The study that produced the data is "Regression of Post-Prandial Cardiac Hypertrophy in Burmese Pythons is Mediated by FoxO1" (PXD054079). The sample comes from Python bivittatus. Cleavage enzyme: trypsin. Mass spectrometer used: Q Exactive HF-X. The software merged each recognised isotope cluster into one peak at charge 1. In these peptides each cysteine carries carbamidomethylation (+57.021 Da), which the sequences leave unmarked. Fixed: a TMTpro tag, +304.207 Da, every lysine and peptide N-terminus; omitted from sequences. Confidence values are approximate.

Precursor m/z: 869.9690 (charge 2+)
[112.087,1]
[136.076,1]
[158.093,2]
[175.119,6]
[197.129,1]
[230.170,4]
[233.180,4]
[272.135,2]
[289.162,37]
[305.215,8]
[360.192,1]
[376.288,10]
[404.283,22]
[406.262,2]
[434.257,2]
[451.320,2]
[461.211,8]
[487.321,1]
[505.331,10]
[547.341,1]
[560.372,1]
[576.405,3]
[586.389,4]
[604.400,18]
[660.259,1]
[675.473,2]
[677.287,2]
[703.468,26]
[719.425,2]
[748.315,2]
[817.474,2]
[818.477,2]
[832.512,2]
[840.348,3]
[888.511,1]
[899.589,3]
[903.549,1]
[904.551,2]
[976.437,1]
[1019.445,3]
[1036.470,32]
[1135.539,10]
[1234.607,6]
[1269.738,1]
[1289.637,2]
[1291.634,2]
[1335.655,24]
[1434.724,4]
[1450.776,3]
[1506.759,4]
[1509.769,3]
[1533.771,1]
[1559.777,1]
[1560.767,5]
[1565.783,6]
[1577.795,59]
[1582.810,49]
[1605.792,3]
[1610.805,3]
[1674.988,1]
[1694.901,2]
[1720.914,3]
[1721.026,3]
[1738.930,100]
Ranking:
* VTVVPVYSEGDGGR: confident, 99%
Modified residues: only the fixed ones; Molecular formula: C70[13C]7H124N18[15N]2O25; Calculated monoisotopic mass: 1737.9222 Da; Intensity explained: 66%; Bonds covered: 9 of 13; Source protein: Collagen alpha-1(XII) chain (COL12A1, A0A9F2NBY7); Protein positions: 1916-1929; Residues the ladder does not order: P5-V6, S8-E9, G10-D11
Identified fragments: precursor 1738.930; y3 289.162; y10 1036.470; b4 703.468; y13 1335.655; b1 404.283; b3 604.400; b2 505.331; y11 1135.539; a1 376.288; y5 461.211; cleaved tag 305.215; y12 1234.607; y1 175.119; b3-H2O 586.389; y10-NH3 1019.445; a3 576.405; b6 899.589; b11 1450.776; y8 840.348; y1-NH3 158.093; a4 675.473; y7 677.287; y3-NH3 272.135; b2-H2O 487.321; int. VP 197.129; Imm-R-NH3 112.087; y7-NH3 660.259; Imm-Y 136.076; int. PVY 360.192